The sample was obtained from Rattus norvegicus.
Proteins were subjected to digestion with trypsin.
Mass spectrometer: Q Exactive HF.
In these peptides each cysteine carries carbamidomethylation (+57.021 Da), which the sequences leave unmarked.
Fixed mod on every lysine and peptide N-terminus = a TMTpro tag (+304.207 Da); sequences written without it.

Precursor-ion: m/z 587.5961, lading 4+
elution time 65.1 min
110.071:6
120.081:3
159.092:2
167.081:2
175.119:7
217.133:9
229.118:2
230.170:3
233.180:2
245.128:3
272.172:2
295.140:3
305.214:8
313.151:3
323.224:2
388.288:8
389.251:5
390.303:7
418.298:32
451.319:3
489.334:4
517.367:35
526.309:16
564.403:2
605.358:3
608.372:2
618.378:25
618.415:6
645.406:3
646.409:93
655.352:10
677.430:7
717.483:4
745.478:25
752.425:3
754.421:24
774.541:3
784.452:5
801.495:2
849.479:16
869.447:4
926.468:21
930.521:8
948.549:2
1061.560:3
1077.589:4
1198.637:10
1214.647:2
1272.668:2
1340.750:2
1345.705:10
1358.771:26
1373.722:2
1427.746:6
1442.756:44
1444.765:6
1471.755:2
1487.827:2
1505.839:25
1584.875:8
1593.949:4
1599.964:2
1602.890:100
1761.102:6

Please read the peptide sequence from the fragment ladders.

Precursor neutral mass is 2346.355 Da (m/z 587.5961, charge state 4+).

y series, C-terminal residue first, counted from water plus a proton (19.018):
y1 175.119: +156.101 = R
y3 389.251: +214.132 = perhaps L/I + T (order unknown)
y4 526.309: +137.058 = H
y5 655.352: +129.043 = E
y6 754.421: +99.069 = V
y7 869.447: +115.026 = D
y8 926.468: +57.021 = G
y9 1358.771: +432.303 = K(+304.21)
y10 1505.839: +147.068 = F
y11 1602.890: +97.051 = P
The gap from the last y ion to the whole peptide (MH+) is 744.47, which corresponds to an open gap

In the b series, reading runs from the N-terminus and begins at a proton (1.007):
b1 418.298: +417.291 = L/I with the terminal +304.21
b2 517.367: +99.069 = V
b3 646.409: +129.042 = E
b4 745.478: +99.069 = V
b ion 1593.949: +848.471 = an open gap

Together the steps give LVEVPFKGDVEH[214.132]R, with each open stretch written as its mass. L = Leu or Ile.

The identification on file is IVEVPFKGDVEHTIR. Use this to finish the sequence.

- TI: calculated 214.132, observed 214.132
Total: 2346.356 Da calculated, 2346.355 Da from the precursor.

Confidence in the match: confident
Marked peaks:
110.071 → imm H
120.081 → imm F
175.119 → y1+
217.133 → PF-CO internal
229.118 → VE internal
245.128 → PF internal
305.214 → tag ion
389.251 → y3+
390.303 → a1+
418.298 → b1+
517.367 → b2+
526.309 → y4+
605.358 → KGD internal
618.415 → a3+
646.409 → b3+
655.352 → y5+
677.430 → PFK internal
717.483 → a4+
745.478 → b4+
752.425 → FKGD internal
754.421 → y6+
849.479 → PFKGD internal
869.447 → y7+
926.468 → y8+
948.549 → PFKGDV internal
1340.750 → y9-H2O+
1358.771 → y9+
1487.827 → y10-H2O+
1505.839 → y10+
1584.875 → y11-H2O+
1593.949 → b9+
1602.890 → y11+